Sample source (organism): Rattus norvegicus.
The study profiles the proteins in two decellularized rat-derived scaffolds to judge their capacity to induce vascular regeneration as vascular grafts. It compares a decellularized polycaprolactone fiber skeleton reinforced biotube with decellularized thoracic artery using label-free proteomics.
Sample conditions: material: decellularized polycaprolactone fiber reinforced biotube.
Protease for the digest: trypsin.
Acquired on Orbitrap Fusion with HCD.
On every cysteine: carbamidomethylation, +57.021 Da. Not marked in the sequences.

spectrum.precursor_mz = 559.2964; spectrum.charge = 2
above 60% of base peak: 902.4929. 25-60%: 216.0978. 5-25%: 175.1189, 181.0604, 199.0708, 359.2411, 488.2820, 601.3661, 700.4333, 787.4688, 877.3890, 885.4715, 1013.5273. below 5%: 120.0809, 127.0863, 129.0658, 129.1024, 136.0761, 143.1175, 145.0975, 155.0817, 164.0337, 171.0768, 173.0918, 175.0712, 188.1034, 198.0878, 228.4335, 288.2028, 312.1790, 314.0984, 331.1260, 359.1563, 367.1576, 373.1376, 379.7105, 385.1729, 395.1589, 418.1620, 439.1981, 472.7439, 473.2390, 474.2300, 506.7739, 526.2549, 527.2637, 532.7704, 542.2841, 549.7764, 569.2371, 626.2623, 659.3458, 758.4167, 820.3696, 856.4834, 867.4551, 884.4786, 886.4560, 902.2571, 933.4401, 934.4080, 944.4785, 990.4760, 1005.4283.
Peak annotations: 175.1189: y1; 188.1034: a2; 198.0878: b2-H2O; 199.0708: b2-NH3; 216.0978: b2; 288.2028: y2; 314.0984: b3-NH3; 331.1260: b3; 359.2411: y3; 488.2820: y4; 506.7739: y9-H2O++; 601.3661: y5; 700.4333: y6; 787.4688: y7; 884.4786: y8-H2O; 885.4715: y8-NH3; 902.4929: y8; 1013.5273: y9-NH3
First choice: SQN(deam)SVLEAIR
Estimated confidence: 99%
Could also be: none in contention
Mods: deamidation on N3
Molecular formula: C46H80N14O18
Theoretical neutral mass: 1116.5775 Da
Precursor error: +0.7 ppm
Matched intensity: 69%